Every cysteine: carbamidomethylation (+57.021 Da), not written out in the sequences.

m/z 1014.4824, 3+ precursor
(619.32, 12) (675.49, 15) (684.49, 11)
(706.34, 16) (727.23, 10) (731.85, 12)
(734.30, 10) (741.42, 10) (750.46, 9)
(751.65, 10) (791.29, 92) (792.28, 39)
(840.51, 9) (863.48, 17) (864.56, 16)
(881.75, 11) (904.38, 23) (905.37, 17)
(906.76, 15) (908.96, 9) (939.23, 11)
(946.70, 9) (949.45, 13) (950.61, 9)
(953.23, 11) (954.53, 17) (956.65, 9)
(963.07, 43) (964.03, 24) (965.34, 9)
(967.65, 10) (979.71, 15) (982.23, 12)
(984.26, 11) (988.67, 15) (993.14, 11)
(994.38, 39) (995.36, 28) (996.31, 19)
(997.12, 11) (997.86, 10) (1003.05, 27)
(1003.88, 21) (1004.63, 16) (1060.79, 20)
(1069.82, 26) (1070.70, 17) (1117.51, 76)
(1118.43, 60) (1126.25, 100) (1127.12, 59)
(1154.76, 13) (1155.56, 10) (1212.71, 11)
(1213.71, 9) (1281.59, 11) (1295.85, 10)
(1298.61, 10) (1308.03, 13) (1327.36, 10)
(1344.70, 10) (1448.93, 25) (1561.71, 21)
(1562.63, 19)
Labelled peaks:
- y5, 619.32
- y6, 734.30
- y7, 791.29
- y8, 904.38
- y10, 1117.51
- y12, 1344.70
- y14, 1561.71
- y24^2+, 1295.85
- b7, 750.46
- b8, 863.48
- b9, 994.38
- b13^2+, 684.49
- b18^2+, 963.07
- b20^2+, 1069.82
- b21^2+, 1126.25
- b22^2+, 1154.76
- b25^2+, 1327.36
- b14-H2O^2+, 731.85
- b16-H2O^2+, 840.51
- y7 isotope, 792.28
- b9 isotope, 995.36
- y10 isotope, 1118.43
- y14 isotope, 1562.63
Putative peptide: AENHNLALMSAQSIGCNIVNIGDDDLEK
Posterior probability: 99%
Monoisotopic mass: 3040.4230 Da

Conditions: The sample under study is from Magallana gigas. Proteins were proteolysed with trypsin. Fragments were measured at unit resolution, so match them within 0.5 m/z.